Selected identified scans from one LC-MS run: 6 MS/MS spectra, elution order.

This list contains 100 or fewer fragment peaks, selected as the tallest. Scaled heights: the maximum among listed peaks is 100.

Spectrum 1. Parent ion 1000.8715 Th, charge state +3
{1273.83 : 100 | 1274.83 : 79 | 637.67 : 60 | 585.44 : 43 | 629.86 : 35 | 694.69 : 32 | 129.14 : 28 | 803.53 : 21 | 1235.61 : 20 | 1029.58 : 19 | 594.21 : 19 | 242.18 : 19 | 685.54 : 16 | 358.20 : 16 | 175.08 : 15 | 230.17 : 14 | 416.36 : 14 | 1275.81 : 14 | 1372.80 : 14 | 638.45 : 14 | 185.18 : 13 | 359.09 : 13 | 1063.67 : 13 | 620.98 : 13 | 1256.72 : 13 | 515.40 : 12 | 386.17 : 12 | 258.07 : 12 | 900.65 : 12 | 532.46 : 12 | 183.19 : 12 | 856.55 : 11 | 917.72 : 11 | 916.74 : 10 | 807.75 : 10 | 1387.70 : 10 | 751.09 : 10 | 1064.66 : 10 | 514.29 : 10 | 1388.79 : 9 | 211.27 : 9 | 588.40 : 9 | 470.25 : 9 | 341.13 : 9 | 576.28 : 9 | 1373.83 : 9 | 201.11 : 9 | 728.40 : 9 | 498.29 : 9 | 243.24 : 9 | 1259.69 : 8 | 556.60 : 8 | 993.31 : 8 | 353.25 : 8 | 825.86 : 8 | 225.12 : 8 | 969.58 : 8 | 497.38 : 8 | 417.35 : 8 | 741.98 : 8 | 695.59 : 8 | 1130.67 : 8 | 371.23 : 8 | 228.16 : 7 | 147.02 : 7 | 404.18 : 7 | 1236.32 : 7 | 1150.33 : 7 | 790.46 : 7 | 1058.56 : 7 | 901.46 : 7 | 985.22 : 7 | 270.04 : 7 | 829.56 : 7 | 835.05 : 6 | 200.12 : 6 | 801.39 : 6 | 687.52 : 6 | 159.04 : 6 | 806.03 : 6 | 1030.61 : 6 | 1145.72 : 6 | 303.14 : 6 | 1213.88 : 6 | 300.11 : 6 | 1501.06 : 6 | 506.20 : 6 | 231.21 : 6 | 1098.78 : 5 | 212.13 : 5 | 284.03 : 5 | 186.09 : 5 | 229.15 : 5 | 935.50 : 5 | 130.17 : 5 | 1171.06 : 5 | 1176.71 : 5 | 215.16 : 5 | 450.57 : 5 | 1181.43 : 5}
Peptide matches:
#1 SSAGTKPATVETGAEIQVPLFINTGDRLK (0.99)
Formula: C131H218N36O44
Calculated monoisotopic mass: 2999.5928 Da
Error: -0.0 ppm
Share of listed intensity explained: 60%
Protein: Elongation factor P (efp, A0QWR4)
Taxon: Mycolicibacterium smegmatis
Fragment assignments: 129.14: y(1)-H2O | 175.08: b(2) | 228.16: b(3)-H2O | 242.18: y(2)-H2O | 303.14: b(4) | 386.17: b(5)-H2O | 404.18: b(5) | 416.36: y(3) | 514.29: b(6)-H2O or y(4)-NH3 | 515.40: b(11)^2+ | 532.46: y(9)^2+ or b(6) | 585.44: b(13)-H2O^2+ | 588.40: y(5) | 620.98: b(14)-H2O^2+ | 629.86: b(14)^2+ | 637.67: y(11)^2+ | 685.54: b(15)-H2O^2+ | 694.69: b(15)^2+ | 751.09: b(16)^2+ or y(13)^2+ | 801.39: b(9) | 803.53: y(7) | 806.03: b(17)-H2O^2+ | 807.75: y(14)^2+ | 900.65: b(10) or y(25)^3+ | 969.58: b(20)^2+ | 1029.58: b(11) | 1030.61: b(11) 13C | 1063.67: y(9) | 1064.66: y(9) 13C | 1130.67: b(12) | 1176.71: y(10) | 1235.61: b(25)^2+ or y(23)^2+ | 1256.72: y(11)-NH3 | 1273.83: y(11) | 1274.83: y(11) 13C | 1372.80: y(12) | 1373.83: y(12) 13C | 1387.70: b(15) | 1388.79: b(15) 13C | 1501.06: y(13)

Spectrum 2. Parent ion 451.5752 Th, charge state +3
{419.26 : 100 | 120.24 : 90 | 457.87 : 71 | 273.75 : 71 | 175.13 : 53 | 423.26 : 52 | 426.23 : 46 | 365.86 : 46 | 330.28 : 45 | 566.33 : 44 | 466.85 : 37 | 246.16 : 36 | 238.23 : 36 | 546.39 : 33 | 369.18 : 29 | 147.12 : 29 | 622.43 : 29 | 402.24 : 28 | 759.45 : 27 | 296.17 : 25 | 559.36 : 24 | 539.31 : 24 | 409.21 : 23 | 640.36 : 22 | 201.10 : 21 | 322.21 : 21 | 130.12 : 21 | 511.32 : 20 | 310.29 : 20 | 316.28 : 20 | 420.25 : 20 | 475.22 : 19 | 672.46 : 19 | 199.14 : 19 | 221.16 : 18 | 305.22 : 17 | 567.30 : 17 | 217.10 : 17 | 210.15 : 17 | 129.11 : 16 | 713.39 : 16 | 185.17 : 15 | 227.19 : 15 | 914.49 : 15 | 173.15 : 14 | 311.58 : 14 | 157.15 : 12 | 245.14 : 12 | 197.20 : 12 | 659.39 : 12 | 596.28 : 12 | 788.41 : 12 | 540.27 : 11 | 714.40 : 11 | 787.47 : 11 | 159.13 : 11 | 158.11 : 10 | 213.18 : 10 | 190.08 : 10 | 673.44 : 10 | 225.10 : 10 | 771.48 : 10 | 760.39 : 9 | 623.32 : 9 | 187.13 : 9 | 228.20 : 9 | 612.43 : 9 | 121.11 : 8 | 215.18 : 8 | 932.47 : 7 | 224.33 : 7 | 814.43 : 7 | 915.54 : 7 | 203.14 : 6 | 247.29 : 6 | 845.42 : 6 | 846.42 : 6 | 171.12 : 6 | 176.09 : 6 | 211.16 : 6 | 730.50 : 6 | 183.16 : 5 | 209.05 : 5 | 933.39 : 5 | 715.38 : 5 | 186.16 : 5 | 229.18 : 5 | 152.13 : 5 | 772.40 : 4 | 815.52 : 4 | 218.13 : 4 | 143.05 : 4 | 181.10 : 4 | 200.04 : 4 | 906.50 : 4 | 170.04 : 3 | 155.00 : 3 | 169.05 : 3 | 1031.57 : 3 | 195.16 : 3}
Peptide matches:
#1 RPDGITFFPFR (0.99)
Formula: C65H93N17O15
Calculated monoisotopic mass: 1351.7037 Da
Error: +0.0 ppm
Share of listed intensity explained: 36%
Protein: Trans-aconitate 2-methyltransferase (tam, I7G3M9)
Taxon: Mycolicibacterium smegmatis
Fragment assignments: 120.24: imm F | 129.11: a(1) | 157.15: y(1)-H2O | 175.13: y(1) | 185.17: b(3)^2+ | 210.15: y(3)^2+ | 305.22: y(2)-NH3 | 322.21: y(2) | 369.18: b(3) | 402.24: y(3)-NH3 | 409.21: b(4)-NH3 | 419.26: y(3) | 420.25: y(3) 13C | 426.23: b(4) | 539.31: b(5) | 540.27: b(5) 13C | 566.33: y(4) | 567.30: y(4) 13C | 640.36: b(6) | 713.39: y(5) | 787.47: b(7) | 814.43: y(6) | 815.52: y(6) 13C | 1031.57: b(9)

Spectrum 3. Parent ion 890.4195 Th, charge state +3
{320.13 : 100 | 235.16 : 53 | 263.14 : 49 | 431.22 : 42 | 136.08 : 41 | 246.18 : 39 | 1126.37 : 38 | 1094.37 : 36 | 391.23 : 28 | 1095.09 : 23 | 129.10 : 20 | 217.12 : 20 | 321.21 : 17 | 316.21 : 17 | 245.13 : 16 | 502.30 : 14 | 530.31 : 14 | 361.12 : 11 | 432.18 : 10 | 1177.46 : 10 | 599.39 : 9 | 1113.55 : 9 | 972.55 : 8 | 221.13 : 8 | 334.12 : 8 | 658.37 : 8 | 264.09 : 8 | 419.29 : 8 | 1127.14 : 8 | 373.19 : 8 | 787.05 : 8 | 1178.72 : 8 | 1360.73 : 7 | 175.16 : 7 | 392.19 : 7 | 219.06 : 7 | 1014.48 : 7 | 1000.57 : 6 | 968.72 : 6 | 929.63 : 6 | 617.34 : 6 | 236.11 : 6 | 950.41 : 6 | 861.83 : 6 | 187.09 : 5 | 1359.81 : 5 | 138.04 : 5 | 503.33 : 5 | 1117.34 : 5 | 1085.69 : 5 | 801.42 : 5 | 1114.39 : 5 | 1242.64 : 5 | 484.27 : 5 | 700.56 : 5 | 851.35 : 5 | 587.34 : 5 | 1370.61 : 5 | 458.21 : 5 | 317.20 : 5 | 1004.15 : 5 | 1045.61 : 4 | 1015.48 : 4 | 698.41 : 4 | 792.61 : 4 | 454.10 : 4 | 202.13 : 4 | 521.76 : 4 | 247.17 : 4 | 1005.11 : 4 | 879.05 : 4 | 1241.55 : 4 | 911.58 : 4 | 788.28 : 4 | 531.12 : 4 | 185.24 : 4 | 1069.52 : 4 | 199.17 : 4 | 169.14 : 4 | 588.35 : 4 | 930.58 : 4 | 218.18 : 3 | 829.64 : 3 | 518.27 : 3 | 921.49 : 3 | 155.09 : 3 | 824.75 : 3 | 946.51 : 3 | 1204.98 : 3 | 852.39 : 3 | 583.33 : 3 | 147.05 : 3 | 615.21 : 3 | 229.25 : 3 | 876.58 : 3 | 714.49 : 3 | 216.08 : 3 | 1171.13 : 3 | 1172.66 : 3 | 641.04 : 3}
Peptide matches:
#1 VYGVPFADVSVTEKYYEM[+15.9949]VDDAR (0.99)
Formula: C120H177N27O40S
Calculated monoisotopic mass: 2668.2367 Da
Error: -0.0 ppm
Share of listed intensity explained: 42%
Protein: Ribonucleoside-diphosphate reductase subunit alpha 1 (nrdE1, P0CG99)
Taxon: Mycolicibacterium smegmatis
Fragment assignments: 136.08: imm Y | 175.16: y(1) | 235.16: a(2) | 245.13: b(2)-H2O | 246.18: y(2) | 263.14: b(2) | 320.13: b(3) | 361.12: y(3) | 391.23: a(4) | 419.29: b(4) | 458.21: y(4)-H2O | 851.35: y(7) | 1014.48: y(8) | 1015.48: y(8) 13C | 1126.37: y(19)^2+ | 1177.46: y(9)

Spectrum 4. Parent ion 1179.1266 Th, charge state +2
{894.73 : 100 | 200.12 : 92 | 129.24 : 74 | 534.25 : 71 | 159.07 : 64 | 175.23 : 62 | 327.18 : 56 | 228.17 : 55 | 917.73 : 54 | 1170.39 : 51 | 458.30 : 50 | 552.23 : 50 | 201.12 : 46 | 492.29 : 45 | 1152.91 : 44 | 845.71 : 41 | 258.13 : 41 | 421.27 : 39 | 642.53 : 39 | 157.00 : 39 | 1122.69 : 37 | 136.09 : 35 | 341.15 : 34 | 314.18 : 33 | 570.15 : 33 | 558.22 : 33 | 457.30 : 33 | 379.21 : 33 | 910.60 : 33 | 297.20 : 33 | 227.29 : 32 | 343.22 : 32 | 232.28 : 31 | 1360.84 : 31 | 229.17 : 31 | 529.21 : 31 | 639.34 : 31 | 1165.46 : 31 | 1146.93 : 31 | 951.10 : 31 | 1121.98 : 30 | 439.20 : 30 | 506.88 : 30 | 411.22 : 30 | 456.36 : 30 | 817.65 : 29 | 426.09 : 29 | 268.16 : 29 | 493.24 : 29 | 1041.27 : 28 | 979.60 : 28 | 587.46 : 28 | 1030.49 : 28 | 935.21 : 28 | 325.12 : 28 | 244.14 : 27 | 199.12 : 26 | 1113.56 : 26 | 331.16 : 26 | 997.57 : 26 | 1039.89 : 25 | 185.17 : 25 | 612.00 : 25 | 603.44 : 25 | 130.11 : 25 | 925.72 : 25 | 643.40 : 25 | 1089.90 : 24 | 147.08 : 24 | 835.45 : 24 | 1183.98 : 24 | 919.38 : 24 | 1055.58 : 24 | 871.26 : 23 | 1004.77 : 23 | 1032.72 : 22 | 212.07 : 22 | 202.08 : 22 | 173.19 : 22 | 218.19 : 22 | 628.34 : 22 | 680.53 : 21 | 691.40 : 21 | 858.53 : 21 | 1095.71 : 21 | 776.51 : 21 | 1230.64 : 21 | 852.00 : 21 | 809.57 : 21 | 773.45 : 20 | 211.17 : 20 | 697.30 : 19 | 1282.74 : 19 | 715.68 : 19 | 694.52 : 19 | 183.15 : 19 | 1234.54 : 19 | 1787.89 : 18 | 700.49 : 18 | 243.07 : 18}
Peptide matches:
#1 GGPSTGLPTKTEQADLLQALFGR (0.99)
Formula: C103H169N29O34
Calculated monoisotopic mass: 2356.2387 Da
Error: -0.0 ppm
Share of listed intensity explained: 23%
Protein: Pyruvate synthase (MSMEG_4646, A0R171)
Taxon: Mycolicibacterium smegmatis
Fragment assignments: 175.23: y(1) | 212.07: b(3) | 232.28: y(2) | 379.21: y(3) | 439.20: b(6)-H2O | 457.30: b(6) | 492.29: y(4) | 552.23: b(7)-H2O | 570.15: b(7) | 691.40: y(6) | 894.73: y(16)^2+ | 917.73: y(8) | 951.10: y(17)^2+ | 979.60: b(11)-H2O or y(18)^2+ | 997.57: b(11) | 1032.72: y(9) | 1170.39: prec-H2O^2+ | 1360.84: y(12) | 1787.89: y(16)

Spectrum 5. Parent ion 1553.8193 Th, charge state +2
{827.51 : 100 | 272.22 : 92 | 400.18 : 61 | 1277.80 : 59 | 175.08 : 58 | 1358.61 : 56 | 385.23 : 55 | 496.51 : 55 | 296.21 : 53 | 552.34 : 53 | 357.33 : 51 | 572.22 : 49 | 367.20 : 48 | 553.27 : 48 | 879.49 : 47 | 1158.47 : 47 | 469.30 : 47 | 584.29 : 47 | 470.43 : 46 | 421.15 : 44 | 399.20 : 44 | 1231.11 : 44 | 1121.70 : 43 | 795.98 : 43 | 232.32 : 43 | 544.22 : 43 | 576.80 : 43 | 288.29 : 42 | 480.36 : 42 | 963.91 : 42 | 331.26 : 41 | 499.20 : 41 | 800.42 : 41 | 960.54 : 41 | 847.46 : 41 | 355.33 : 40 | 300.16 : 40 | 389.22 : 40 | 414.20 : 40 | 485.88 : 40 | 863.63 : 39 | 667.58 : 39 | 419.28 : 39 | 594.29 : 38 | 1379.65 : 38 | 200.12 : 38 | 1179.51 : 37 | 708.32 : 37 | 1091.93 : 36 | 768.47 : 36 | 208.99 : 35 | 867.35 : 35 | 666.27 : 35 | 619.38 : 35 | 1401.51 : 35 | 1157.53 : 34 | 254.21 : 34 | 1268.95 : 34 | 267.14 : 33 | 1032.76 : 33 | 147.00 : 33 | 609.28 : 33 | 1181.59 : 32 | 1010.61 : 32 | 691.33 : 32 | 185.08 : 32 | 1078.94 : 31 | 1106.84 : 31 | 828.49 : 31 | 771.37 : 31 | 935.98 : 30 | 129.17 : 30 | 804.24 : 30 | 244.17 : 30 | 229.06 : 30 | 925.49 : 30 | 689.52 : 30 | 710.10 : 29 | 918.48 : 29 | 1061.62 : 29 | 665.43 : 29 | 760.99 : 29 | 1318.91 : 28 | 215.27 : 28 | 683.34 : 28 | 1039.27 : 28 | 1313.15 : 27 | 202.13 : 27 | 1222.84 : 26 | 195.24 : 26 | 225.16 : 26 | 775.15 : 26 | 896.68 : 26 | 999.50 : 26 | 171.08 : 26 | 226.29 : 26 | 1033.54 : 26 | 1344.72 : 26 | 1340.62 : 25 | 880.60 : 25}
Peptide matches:
#1 IGTLLGGANVNILAAQLSQDASGDHATVMLR (0.99)
Formula: C132H224N40O44S
Calculated monoisotopic mass: 3105.6241 Da
Error: -0.0 ppm
Share of listed intensity explained: 22%
Protein: D-3-phosphoglycerate dehydrogenase (serA, I7FJ29)
Taxon: Mycolicibacterium smegmatis
Fragment assignments: 171.08: b(2) | 175.08: y(1) | 244.17: a(3) | 254.21: b(3)-H2O | 272.22: b(3) | 288.29: y(2) | 385.23: b(4) | 419.28: y(3) | 480.36: b(5)-H2O | 619.38: y(5) | 665.43: b(8)-H2O | 683.34: b(8) | 827.51: y(7) | 828.49: y(7) 13C | 896.68: b(10) | 925.49: y(8)-NH3 | 935.98: y(18)^2+ | 999.50: y(9) | 1010.61: b(11) | 1157.53: y(11) | 1344.72: b(28)^2+

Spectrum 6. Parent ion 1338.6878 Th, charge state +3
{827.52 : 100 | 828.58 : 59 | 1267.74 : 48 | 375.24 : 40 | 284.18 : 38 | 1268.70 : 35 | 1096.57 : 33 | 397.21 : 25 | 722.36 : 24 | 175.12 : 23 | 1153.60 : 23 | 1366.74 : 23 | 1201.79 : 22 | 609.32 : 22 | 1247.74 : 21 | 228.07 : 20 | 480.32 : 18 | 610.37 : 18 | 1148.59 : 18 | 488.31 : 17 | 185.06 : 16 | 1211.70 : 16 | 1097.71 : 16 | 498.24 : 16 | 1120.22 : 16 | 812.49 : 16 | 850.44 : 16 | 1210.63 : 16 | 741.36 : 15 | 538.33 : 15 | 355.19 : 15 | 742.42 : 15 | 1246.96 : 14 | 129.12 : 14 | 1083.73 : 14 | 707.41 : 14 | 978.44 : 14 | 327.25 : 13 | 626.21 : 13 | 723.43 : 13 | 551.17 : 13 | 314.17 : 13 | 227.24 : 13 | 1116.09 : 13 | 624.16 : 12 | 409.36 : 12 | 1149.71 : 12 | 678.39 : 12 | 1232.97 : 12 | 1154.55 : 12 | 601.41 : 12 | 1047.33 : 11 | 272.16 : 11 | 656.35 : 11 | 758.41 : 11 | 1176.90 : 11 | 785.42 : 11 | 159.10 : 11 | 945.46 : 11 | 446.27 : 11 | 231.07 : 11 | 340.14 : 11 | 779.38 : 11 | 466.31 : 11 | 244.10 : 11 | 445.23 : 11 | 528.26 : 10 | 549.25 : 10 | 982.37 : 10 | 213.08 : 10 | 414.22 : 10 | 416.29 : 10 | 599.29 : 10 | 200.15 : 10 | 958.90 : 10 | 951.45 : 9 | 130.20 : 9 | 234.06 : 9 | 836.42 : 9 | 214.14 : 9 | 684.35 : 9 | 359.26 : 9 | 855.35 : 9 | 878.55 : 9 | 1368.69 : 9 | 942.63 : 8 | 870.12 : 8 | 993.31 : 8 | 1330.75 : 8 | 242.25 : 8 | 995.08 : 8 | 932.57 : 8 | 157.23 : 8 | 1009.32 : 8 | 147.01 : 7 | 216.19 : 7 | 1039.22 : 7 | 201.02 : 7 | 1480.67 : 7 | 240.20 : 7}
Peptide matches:
#1 SAIHEALQQGLVTEDMPGELTSGVALVGGGPGDPELITVR (0.99)
Formula: C173H285N47O60S
Calculated monoisotopic mass: 4013.0416 Da
Error: +0.0 ppm
Share of listed intensity explained: 44%
Protein: Multifunctional enzyme siroheme synthase Cysg (cysG, I7G8X9)
Taxon: Mycolicibacterium smegmatis
Fragment assignments: 157.23: y(1)-H2O | 159.10: b(2) | 175.12: y(1) | 272.16: b(3) | 375.24: y(3) | 409.36: b(4) | 414.22: y(7)^2+ | 488.31: y(4) | 538.33: b(5) | 601.41: y(5) | 609.32: b(6) | 722.36: b(7) | 723.43: b(7) 13C | 827.52: y(7) | 828.58: y(7) 13C | 850.44: b(8) | 942.63: y(8) | 978.44: b(9) | 1096.57: y(10) | 1148.59: b(11) | 1149.71: b(11) 13C | 1153.60: y(11) | 1210.63: y(12) | 1211.70: y(25)^2+ | 1247.74: b(12) | 1267.74: y(13) | 1268.70: y(13) 13C | 1330.75: b(13)-H2O | 1366.74: y(14)

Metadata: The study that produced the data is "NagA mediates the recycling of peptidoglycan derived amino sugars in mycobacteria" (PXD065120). Sample source (organism): Mycolicibacterium smegmatis. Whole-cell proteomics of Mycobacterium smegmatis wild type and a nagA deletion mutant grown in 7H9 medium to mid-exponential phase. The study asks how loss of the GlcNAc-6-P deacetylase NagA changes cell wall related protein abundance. Sample conditions: material: whole cells; medium: Middlebrook 7H9; time: mid-exponential phase (OD600 0.8); genotype: wild type. The digestion used trypsin. Mass spectrometer: Orbitrap Fusion. The fragment scans are low resolution (about ±0.5 m/z).